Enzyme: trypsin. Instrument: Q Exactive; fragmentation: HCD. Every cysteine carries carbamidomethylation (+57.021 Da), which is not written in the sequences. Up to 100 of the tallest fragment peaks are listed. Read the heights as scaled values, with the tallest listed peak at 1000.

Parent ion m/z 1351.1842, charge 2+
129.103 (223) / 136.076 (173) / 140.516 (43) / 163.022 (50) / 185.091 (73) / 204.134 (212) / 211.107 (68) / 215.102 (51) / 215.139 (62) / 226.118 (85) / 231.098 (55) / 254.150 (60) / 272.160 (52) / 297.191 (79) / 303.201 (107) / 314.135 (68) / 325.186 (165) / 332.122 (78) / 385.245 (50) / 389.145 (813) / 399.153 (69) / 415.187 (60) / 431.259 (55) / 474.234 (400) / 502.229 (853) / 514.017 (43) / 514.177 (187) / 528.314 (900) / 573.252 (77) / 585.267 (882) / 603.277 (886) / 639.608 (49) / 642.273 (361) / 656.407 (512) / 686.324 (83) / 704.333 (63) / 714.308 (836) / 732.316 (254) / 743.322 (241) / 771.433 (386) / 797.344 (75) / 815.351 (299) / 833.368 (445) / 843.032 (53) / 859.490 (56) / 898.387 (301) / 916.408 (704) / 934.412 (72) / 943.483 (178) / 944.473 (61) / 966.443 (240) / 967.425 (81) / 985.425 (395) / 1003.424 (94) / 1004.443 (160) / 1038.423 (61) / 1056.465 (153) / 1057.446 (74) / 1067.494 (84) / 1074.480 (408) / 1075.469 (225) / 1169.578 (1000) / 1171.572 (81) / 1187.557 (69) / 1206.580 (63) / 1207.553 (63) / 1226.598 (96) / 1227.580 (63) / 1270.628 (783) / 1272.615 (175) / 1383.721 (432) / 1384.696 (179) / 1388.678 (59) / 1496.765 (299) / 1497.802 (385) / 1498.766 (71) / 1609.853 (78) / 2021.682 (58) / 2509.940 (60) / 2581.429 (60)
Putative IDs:
  (-17.03)-QGYGLTETTSAILITPEGDDKPGAVGK (secure, 99%)
Modifications: cyclisation to pyroglutamate on the N-terminus | Molecular formula: C118H189N29O43 | Calculated monoisotopic mass: 2700.3494 Da | Error: +1.6 ppm | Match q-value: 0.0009 | Neutral mass: 2700.354 Da
Fragment ions: y1-H2O = 129.103 | imm(Y) = 136.076 | y2 = 204.134 | internal-LT = 215.139 | internal-PGA = 226.118 | internal-TE = 231.098 | internal-GLT-H2O = 254.150 | internal-GLT = 272.160 | y3 = 303.201 | internal-PGAV = 325.186 | b3 = 332.122 | internal-SAIL = 385.245 | b4 = 389.145 | internal-PEGD = 399.153 | y5 = 431.259 | a5 = 474.234 | b5 = 502.229 | internal-PEGDD = 514.177 | y6 = 528.314 | b6-H2O = 585.267 | b6 = 603.277 | internal-PEGDDK = 642.273 | y7 = 656.407 | b7-H2O = 714.308 | b7 = 732.316 | y8 = 771.433 | b8-H2O = 815.351 | b8 = 833.368 | b9-H2O = 916.408 | b9 = 934.412 | y10 = 943.483 | b10-H2O = 1003.424 | b11-H2O = 1074.480 | b11-NH3 = 1075.469 | y12 = 1169.578 | b12-H2O = 1187.557 | y13 = 1270.628 | y14 = 1383.721